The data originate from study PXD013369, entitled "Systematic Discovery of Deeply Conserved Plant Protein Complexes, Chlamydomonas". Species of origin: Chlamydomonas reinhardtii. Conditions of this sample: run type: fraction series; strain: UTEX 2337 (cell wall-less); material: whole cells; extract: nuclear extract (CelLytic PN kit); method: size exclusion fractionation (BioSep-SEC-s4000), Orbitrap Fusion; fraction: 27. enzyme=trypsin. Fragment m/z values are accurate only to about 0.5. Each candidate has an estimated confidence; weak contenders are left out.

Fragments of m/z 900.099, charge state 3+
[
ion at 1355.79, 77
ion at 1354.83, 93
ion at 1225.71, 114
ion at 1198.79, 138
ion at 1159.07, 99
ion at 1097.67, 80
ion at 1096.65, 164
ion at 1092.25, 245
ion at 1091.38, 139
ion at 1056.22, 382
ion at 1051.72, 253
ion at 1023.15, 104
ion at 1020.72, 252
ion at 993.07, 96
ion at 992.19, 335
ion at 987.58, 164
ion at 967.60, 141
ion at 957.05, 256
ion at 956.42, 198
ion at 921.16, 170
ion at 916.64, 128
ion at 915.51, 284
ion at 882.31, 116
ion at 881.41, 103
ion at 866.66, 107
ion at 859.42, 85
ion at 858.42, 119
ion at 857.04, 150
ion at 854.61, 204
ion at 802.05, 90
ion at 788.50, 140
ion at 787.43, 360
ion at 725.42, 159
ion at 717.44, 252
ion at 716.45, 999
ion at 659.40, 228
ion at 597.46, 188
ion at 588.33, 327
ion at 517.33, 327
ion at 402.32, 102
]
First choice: GLLEALGAELEEEGGDEAGAAGAADVQR [99%]
PTMs: none
Formula: C111H180N32O46
Bonds covered: 18 of 27
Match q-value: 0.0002
Source protein: Beta-catenin-like protein 1 N-terminal domain-containing protein (CHLRE_02g093300v5, A0A2K3E1E8)
Protein's organism: Chlamydomonas reinhardtii
Interpreted peaks:
m/z 402.32: y3
m/z 517.33: y4
m/z 588.33: y5
m/z 597.46: b6
m/z 659.40: y6
m/z 716.45: y7
m/z 717.44: y7 isotope
m/z 725.42: b8
m/z 787.43: y8
m/z 788.50: y8 isotope
m/z 802.05: y17++
m/z 854.61: b9
m/z 857.04: b17++
m/z 858.42: y9
m/z 866.66: y18++
m/z 915.51: y10
m/z 916.64: y10 isotope
m/z 921.16: b19++
m/z 956.42: b20++
m/z 967.60: b10
m/z 987.58: y20++
m/z 992.19: b21++
m/z 1020.72: b22++
m/z 1023.15: y21++
m/z 1051.72: y22++
m/z 1056.22: b23++
m/z 1096.65: b11
m/z 1198.79: b26++
m/z 1225.71: b12
m/z 1354.83: b13
m/z 1355.79: b13 isotope